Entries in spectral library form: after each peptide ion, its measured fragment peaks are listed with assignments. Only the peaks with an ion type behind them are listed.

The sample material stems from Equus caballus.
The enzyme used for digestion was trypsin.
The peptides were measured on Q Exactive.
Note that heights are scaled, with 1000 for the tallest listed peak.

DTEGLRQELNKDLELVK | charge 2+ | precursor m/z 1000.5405
129.103  1000 (y1-H2O+)
147.113  849 (y1+)
1156.564  686 (b10+)
700.343  667 (b12++)
246.181  503 (y2+)
130.086  491 (y1-NH3+)
756.885  476 (b13++)
1399.666  452 (b12+)
243.134  450 (internal EL)
359.266  434 (y3+)
1042.517  392 (b9+)
601.394  372 (y5+)
929.435  359 (b8+)
821.408  348 (b14++)
1641.791  346 (b14+)
691.838  327 (b12-NH3++)
215.139  191 (internal EL-CO)
189.087  186 (a2+)
How sure: 0.99

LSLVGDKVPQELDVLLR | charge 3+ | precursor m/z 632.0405
1082.622  1000 (y9+)
400.220  371 (internal VGDK)
173.129  336 (a2+)
201.124  312 (b2+)
296.197  264 (b3-H2O+)
500.356  228 (y4+)
175.119  226 (y1+)
226.119  183 (internal PQ)
185.165  180 (internal LV-CO)
615.384  147 (y5+)
244.130  134 (internal DK)
301.152  129 (internal GDK)
857.510  129 (y7+)
183.113  125 (b2-H2O+)
728.468  104 (y6+)
1181.689  92 (y10+)
355.162  81 (internal PQE)
401.287  67 (y3+)
272.124  62 (internal VGD)
213.160  55 (internal LV)
583.273  54 (internal PQELD)
985.563  52 (y8+)
How sure: 0.99

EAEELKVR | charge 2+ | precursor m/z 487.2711
102.056  1000 (a1+)
173.092  803 (a2+)
402.283  653 (y3+)
175.119  650 (y1+)
515.367  598 (y4+)
644.410  539 (y5+)
773.452  494 (y6+)
183.077  468 (b2-H2O+)
274.188  416 (y2+)
201.087  316 (b2+)
241.082  265 (internal EE-H2O)
378.225  234 (y6-H2O++)
312.119  215 (b3-H2O+)
259.093  203 (internal EE)
313.703  155 (y5-H2O++)
478.265  143 (p-H2O++)
844.491  115 (y7+)
626.399  105 (y5-H2O+)
385.256  100 (y3-NH3+)
498.340  86 (y4-NH3+)
755.444  86 (y6-H2O+)
422.749  86 (y7++)
330.130  84 (b3+)
242.187  74 (internal LK)
441.163  63 (b4-H2O+)
258.187  55 (y4++)
How sure: 0.99